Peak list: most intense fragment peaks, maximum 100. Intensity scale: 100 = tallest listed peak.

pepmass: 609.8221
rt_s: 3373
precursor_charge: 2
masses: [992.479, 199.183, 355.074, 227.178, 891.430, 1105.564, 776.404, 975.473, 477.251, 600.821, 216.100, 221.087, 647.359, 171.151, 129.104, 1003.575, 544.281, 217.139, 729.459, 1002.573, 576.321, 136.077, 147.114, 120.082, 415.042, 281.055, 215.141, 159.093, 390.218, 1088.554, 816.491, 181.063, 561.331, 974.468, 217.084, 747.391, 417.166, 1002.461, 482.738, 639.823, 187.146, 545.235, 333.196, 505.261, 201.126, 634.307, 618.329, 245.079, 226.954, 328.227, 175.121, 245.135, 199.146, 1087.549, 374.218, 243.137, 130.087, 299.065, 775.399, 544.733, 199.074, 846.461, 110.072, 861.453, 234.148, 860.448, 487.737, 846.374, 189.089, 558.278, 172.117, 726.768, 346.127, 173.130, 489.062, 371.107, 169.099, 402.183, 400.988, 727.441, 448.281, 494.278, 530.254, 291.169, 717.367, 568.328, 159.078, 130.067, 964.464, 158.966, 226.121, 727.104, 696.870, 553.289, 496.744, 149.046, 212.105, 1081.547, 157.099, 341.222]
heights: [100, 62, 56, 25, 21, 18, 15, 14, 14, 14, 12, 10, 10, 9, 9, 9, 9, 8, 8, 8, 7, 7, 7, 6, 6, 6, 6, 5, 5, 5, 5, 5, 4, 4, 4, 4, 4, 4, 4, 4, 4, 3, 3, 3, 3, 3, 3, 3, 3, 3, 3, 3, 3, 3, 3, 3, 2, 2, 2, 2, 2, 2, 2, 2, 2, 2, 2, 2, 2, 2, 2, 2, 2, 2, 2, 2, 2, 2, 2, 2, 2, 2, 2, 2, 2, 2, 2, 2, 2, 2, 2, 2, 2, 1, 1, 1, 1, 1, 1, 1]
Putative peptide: ILTDEAVSGWK
ID confidence: 0.99
Modifications: none; Elemental formula: C55H87N13O18; Theoretical neutral mass: 1217.6292 Da; Mass error: +0.4 ppm; Bond coverage: 10 of 10; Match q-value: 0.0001; From protein: Ubiquitin carboxyl-terminal hydrolase 9X (USP9X, Q93008); Residues: 131-141; Species: Homo sapiens
What each peak is: y9 992.48, a2 199.18, b2 227.18, y8 891.43, y10 1105.56, y7 776.40, y4 477.25, p-H2O 2+ 600.82, y6 647.36, y1-H2O 129.10, y10-H2O 2+ 544.28, y5 576.32, y1 147.11, int LT 215.14, Imm-W 159.09, y3 390.22, y9-H2O 974.47, int TD 217.08, int TDEA 417.17, int LT-CO 187.15, y2 333.20, int DE 245.08, b3 328.23, y10-H2O 1087.55, y1-NH3 130.09, int TD-H2O 199.07, y9-H2O 2+ 487.74, int TD-CO 189.09, int TDE 346.13, y10 2+ 553.29, y9 2+ 496.74
Probably mixed in: SQWSPALTISK/2 at m/z 609.33, with b2 216.10, y2 234.15, b3 402.18, y4 448.28, y7 729.46, y8 816.49, y9 1002.57

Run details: The sample under study is from Homo sapiens. Sample details: strain: HEK293T; material: cells. Proteins were cut into peptides with trypsin. Analysis was carried out on Orbitrap Fusion Lumos.